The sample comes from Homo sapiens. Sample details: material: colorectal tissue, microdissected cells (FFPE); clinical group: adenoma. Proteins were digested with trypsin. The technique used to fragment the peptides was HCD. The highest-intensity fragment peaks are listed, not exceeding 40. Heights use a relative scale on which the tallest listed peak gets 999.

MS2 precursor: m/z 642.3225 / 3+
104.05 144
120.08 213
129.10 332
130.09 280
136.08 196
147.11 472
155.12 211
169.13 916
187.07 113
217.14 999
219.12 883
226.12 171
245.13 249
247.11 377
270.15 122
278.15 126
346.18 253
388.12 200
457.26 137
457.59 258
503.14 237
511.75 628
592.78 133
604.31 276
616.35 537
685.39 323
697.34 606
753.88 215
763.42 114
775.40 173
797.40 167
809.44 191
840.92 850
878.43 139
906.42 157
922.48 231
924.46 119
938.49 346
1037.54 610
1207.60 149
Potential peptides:
- IMSSIGEGIDFSQERQK - 99%
Modified residues: none
Mass error: +5.0 ppm
Intensity explained: 43%
Bond coverage: 8 of 16
Species: Homo sapiens
Fragment annotation: 147.11 = y1 +K; 775.40 = y6; 922.48 = y7 +F; 1207.60 = y10 +GID; 604.31 = y10(2+); 697.34 = y12(2+) +GE; 753.88 = y13(2+) +I; 797.40 = y14(2+) +S; 840.92 = y15(2+) +S; 245.13 = b2 +IM; 129.10 = y1-H2O; 130.09 = y1-NH3; 217.14 = a2; 187.07 = internal GE; 104.05 = immonium M; 120.08 = immonium F